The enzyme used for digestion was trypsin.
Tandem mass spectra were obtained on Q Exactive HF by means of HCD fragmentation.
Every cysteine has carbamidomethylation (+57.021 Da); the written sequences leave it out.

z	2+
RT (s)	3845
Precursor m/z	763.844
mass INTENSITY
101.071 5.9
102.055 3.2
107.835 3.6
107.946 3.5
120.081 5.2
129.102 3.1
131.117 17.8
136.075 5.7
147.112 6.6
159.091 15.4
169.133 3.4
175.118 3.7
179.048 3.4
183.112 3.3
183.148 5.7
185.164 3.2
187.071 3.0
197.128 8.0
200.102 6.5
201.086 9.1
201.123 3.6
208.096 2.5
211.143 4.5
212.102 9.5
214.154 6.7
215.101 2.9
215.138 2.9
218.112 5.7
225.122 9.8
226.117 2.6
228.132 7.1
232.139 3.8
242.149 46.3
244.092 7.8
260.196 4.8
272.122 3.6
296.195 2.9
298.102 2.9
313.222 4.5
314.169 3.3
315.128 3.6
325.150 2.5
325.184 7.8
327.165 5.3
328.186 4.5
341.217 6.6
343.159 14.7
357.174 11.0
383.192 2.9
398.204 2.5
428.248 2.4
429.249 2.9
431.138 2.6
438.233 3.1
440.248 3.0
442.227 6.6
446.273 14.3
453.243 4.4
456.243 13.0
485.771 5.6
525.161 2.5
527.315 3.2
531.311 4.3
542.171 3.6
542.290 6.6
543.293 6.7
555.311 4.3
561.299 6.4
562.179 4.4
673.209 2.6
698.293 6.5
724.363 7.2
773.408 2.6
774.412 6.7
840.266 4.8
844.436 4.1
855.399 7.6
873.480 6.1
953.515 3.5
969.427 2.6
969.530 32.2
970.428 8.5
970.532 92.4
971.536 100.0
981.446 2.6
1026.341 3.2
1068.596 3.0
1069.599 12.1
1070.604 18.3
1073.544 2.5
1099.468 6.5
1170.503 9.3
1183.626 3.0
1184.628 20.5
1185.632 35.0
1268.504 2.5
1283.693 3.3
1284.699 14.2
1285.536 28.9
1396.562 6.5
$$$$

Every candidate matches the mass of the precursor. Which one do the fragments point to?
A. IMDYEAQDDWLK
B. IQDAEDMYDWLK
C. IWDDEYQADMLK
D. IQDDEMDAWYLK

Result: B, IQDAEDMYDWLK. b and y ions with a match: 4 for A, 12 for B, 2 for C and 7 for D.

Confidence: 0.99
Peak assignments: 101.07 is Imm-Q, 102.06 is Imm-E, 129.10 is y1-H2O, 136.08 is Imm-Y, 147.11 is y1, 159.09 is Imm-W, 214.15 is a2, 225.12 is b2-NH3, 242.15 is b2, 260.20 is y2, 315.13 is internal QDA, 357.17 is b3, 429.25 is y3-NH3, 431.14 is internal DAED, 446.27 is y3, 525.16 is internal DMYD, 543.29 is y4-H2O, 561.30 is y4, 698.29 is y11-H2O++, 724.36 is y5, 855.40 is y6, 970.43 is y7, 1099.47 is y8, 1170.50 is y9, 1268.50 is y10-NH3, 1285.54 is y10, 1396.56 is y11-NH3